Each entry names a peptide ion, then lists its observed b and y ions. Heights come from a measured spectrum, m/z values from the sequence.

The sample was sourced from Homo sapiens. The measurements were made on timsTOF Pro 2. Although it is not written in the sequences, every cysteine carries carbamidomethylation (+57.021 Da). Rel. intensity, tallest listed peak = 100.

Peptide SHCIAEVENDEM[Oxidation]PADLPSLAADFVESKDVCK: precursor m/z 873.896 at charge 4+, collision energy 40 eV
<pre>
307.143 [27%] "y2"
385.129 [25%] "b3"
406.212 [38%] "y3"
498.213 [32%] "b4"
569.250 [32%] "b5"
642.762 [49%] "b11^2"
698.293 [31%] "b6"
716.279 [45%] "b12^2"
736.366 [25%] "y6"
741.369 [34%] "y13^2"
784.885 [24%] "y14^2"
797.361 [100%] "b7"
833.411 [52%] "y15^2"
857.838 [41%] "b15^2"
865.408 [18%] "y7"
889.953 [25%] "y16^2"
926.404 [22%] "b8"
947.467 [5%] "y17^2"
1031.512 [35%] "y19^2"
1040.447 [23%] "b9"
1105.029 [28%] "y20^2"
1155.474 [22%] "b10"
1284.516 [19%] "b11"
1297.609 [16%] "y11"
1431.552 [5%] "b12"
</pre>

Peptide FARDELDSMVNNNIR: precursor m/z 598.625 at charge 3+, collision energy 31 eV
<pre>
516.289 [39%] "y4"
619.283 [64%] "b5"
630.332 [45%] "y5"
729.400 [61%] "y6"
847.394 [59%] "b7"
934.427 [55%] "b8"
947.473 [100%] "y8"
1065.467 [42%] "b9"
</pre>

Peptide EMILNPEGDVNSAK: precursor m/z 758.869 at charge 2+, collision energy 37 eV
<pre>
261.090 [47%] "b2"
305.182 [19%] "y3"
374.174 [57%] "b3"
419.225 [19%] "y4"
487.258 [26%] "b4"
518.293 [33%] "y5"
601.301 [22%] "b5"
690.342 [26%] "y7"
819.384 [17%] "y8"
827.397 [8%] "b7"
916.437 [100%] "y9"
1030.480 [44%] "y10"
1143.564 [18%] "y11"
1256.648 [16%] "y12"
</pre>

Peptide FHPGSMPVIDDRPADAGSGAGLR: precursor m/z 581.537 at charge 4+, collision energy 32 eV
<pre>
280.661 [40%] "y6^2"
285.135 [45%] "b2"
345.224 [38%] "y3"
377.671 [2%] "b7^2"
416.262 [30%] "y4"
439.209 [42%] "b4"
473.283 [41%] "y5"
486.249 [36%] "y11^2"
526.241 [22%] "b5"
560.315 [41%] "y6"
564.299 [30%] "y12^2"
617.337 [10%] "y7"
621.813 [37%] "y13^2"
657.281 [58%] "b6"
679.326 [100%] "y14^2"
688.374 [25%] "y8"
735.868 [76%] "y15^2"
785.403 [50%] "y16^2"
803.401 [17%] "y9"
833.929 [28%] "y17^2"
853.403 [20%] "b8"
882.412 [31%] "b17^2"
899.449 [35%] "y18^2"
942.965 [29%] "y19^2"
971.476 [41%] "y20^2"
971.490 [18%] "y11"
1352.642 [14%] "b12"
</pre>

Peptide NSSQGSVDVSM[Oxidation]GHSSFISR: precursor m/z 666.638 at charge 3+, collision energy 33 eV
<pre>
375.235 [40%] "y3"
474.194 [38%] "b5"
562.761 [62%] "y10^2"
609.336 [59%] "y5"
612.296 [61%] "y11^2"
669.809 [65%] "y12^2"
696.367 [24%] "y6"
719.343 [44%] "y13^2"
762.859 [47%] "y14^2"
775.322 [100%] "b8"
791.370 [64%] "y15^2"
833.426 [25%] "y7"
890.448 [67%] "y8"
1124.515 [44%] "y10"
</pre>

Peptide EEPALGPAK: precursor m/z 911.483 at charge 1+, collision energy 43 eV
<pre>
259.092 [28%] "b2"
356.145 [17%] "b3"
427.182 [29%] "b4"
485.308 [32%] "y5"
597.288 [29%] "b6"
653.398 [100%] "y7"
694.341 [14%] "b7"
765.378 [75%] "b8"
782.441 [35%] "y8"
</pre>

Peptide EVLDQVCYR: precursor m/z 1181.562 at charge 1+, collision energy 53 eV
<pre>
457.229 [100%] "b4"
498.213 [37%] "y3"
585.288 [42%] "b5"
725.340 [85%] "y5"
1052.519 [38%] "y8"
</pre>

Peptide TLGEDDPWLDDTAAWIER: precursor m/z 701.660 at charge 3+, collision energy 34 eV
<pre>
417.246 [42%] "y3"
603.325 [100%] "y4"
631.257 [43%] "b6"
674.362 [88%] "y5"
728.310 [66%] "b7"
736.862 [55%] "y12^2"
745.399 [37%] "y6"
846.447 [34%] "y7"
914.389 [51%] "b8"
961.474 [36%] "y8"
1027.473 [37%] "b9"
1076.501 [19%] "y9"
1142.500 [24%] "b10"
1189.585 [30%] "y10"
1375.664 [42%] "y11"
</pre>

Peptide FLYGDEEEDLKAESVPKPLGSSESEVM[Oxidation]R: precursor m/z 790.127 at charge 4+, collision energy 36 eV
<pre>
261.160 [100%] "b2"
424.223 [37%] "b3"
481.245 [52%] "b4"
550.265 [47%] "y4"
604.285 [50%] "y11^2"
716.859 [12%] "y13^2"
725.314 [9%] "b6"
766.340 [43%] "y6"
853.372 [13%] "y7"
874.430 [75%] "y16^2"
909.949 [52%] "y17^2"
940.404 [39%] "y8"
973.996 [61%] "y18^2"
997.425 [34%] "y9"
1088.052 [54%] "y20^2"
1110.510 [28%] "y10"
1367.640 [28%] "y25^2"
</pre>

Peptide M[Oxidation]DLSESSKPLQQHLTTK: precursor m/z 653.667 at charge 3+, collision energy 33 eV
<pre>
263.070 [35%] "b2"
349.208 [37%] "y3"
376.154 [100%] "b3"
462.292 [24%] "y4"
463.186 [78%] "b4"
533.306 [45%] "y9^2"
552.766 [44%] "b10^2"
592.228 [29%] "b5"
597.354 [43%] "y10^2"
684.386 [67%] "y12^2"
727.410 [22%] "y6"
748.907 [41%] "y13^2"
792.423 [51%] "y14^2"
848.965 [50%] "y15^2"
855.468 [24%] "y7"
906.479 [51%] "y16^2"
1065.605 [38%] "y9"
1193.700 [44%] "y10"
</pre>

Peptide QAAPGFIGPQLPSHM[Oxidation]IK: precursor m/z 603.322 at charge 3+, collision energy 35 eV
<pre>
271.140 [82%] "b3"
364.692 [51%] "y6^2"
407.232 [60%] "y3"
533.789 [16%] "y9^2"
544.291 [54%] "y4"
572.283 [58%] "b6"
618.842 [56%] "y11^2"
631.323 [30%] "y5"
685.367 [38%] "b7"
728.376 [100%] "y6"
742.388 [49%] "b8"
769.413 [63%] "y14^2"
839.441 [58%] "b9"
841.460 [43%] "y7"
969.519 [27%] "y8"
1066.571 [31%] "y9"
1123.593 [51%] "y10"
</pre>